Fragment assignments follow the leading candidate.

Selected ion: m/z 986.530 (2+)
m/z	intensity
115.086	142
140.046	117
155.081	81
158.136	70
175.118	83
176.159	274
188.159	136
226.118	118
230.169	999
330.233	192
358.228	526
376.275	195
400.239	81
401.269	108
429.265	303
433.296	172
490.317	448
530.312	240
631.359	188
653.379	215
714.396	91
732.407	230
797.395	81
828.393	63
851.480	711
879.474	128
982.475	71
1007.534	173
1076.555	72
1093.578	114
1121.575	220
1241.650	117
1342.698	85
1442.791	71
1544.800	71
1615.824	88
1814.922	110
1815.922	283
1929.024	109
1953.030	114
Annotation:
ion	m/z
y1 +K[+229.1629]	376.275
y2 +G	433.296
y3 +G	490.317
y4 +Y	653.379
y6 +PT	851.480
y8 +QN	1093.578
b1 +[+229.1629]-Q	358.228
b2 +A	429.265
b3 +T	530.312
b4 +T	631.359
b5 +T	732.407
b6 +F	879.474
b7 +Q	1007.534
b8 +N	1121.575
y8-NH3	1076.555
b5-H2O	714.396
a1	330.233
a2	401.269
intact tag	230.169
Best candidate: [+229.1629]-QATTTFQNPTYGGK[+229.1629], probability 99%
Modified residues: a TMT 6/10/11-plex tag on the N-terminus and a TMT 6/10/11-plex tag on K14; Formula: C82[13C]8H140N20[15N]2O27; Calculated monoisotopic mass: 1971.0467 Da; Backbone bonds with an ion: 12 of 13; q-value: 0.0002

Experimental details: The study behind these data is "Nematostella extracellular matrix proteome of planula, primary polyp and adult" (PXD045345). Species of origin: Nematostella vectensis. The sample: material: decellularized mesoglea (extracellular matrix). Proteolytic enzyme: trypsin. Which instrument? Q Exactive.